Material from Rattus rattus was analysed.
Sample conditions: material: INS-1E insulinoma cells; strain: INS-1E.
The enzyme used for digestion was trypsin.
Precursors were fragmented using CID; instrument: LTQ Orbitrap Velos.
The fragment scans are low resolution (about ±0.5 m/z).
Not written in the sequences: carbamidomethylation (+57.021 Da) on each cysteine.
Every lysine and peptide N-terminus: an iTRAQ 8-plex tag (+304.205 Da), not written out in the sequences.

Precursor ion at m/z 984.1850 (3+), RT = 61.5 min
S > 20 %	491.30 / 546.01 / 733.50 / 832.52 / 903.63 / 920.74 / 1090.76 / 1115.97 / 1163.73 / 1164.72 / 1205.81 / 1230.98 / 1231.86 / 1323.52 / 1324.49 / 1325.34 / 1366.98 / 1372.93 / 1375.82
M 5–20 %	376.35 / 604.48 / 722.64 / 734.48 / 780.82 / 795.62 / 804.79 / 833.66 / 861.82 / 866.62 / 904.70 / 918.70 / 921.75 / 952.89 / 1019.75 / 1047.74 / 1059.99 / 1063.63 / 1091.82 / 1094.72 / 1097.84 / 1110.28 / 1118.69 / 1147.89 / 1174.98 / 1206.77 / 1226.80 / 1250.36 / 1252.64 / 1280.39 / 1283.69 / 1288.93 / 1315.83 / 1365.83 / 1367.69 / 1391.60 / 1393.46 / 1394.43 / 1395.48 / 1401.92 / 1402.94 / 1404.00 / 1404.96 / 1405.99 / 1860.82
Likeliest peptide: ADIEVACYGYEGIDAVKEALR
Est. probability: 99%
Molecular formula: C116[13C]14H208N32[15N]2O41S | Theoretical neutral mass: 2949.5367 Da | Precursor mass error: -1.2 ppm | Intensity explained: 44% | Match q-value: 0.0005 | Protein match: Eukaryotic translation initiation factor 2 subunit 1 (Eif2s1, P68101) | Position in protein: 193-213 | Measured neutral mass: 2949.533 Da | Residues the ladder does not order: Y10-E11, G12-I13, K17-R21
Explained peaks: y(5) 920.74 | y(6) 1019.75 | y(7) 1090.76 | y(7)++ 546.01 | y(8) 1205.81 | y(10) 1375.82 | y(16)++ 1059.99 | y(19)++ 1230.98 | b(1) 376.35 | b(2) 491.30 | b(3) 604.48 | b(4) 733.50 | b(5) 832.52 | b(6) 903.63 | b(7) 1063.63 | b(8) 1226.80 | b(9) 1283.69 | b(14) 1860.82 | b(19)-H2O++ 1323.52 | b(4) isotope 734.48 | b(5) isotope 833.66 | b(6) isotope 904.70 | y(5) isotope 921.75 | y(7) isotope 1091.82 | y(8) isotope 1206.77